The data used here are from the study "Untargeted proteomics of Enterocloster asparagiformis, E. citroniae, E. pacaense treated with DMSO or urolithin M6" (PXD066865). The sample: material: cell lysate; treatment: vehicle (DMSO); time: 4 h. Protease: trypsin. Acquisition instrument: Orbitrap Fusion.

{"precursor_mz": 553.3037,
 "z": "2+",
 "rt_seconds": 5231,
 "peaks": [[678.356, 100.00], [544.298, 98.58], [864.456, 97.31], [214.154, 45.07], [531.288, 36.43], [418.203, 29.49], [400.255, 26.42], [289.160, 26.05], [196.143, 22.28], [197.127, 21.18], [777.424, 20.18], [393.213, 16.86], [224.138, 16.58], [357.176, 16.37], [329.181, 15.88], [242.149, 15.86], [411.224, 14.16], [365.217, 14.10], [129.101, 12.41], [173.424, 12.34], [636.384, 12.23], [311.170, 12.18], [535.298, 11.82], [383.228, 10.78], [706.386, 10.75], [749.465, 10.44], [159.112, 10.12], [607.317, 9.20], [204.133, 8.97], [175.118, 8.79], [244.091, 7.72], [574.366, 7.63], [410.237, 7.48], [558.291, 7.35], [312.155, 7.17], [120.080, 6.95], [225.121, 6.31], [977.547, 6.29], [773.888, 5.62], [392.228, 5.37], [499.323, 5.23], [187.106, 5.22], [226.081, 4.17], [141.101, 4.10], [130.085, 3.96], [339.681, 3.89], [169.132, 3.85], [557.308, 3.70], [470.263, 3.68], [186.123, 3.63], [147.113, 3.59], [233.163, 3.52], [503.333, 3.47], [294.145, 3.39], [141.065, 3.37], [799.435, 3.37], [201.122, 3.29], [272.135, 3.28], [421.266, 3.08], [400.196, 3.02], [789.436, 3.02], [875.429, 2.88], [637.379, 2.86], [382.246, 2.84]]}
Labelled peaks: 678.356 is y5+; 544.298 is precursor-H2O++; 864.456 is y7+; 214.154 is a2+; 531.288 is y4+; 418.203 is y3+; 289.160 is y2+; 777.424 is y6+; 224.138 is b2-H2O+; 357.176 is internal IEN; 329.181 is b3+; 242.149 is b2+; 411.224 is b4-NH3+; 311.170 is b3-H2O+; 159.112 is internal SV-CO; 175.118 is y1+; 244.091 is internal EN; 410.237 is b4-H2O+; 558.291 is b5-NH3+; 312.155 is b3-NH3+; 120.080 is immonium F; 225.121 is b2-NH3+; 977.547 is y8+; 187.106 is internal SV; 226.081 is internal EN-H2O; 339.681 is y5++; 557.308 is b5-H2O+; 799.435 is b7-H2O+; 201.122 is internal LS; 272.135 is y2-NH3+; 400.196 is y3-H2O+
Candidates, best first:
1) QLSVFIENR - 99%
Monoisotopic mass: 1104.5928 Da
Precursor mass error: +0.1 ppm
Matched intensity: 70%
Backbone bonds with an ion: 8 of 8
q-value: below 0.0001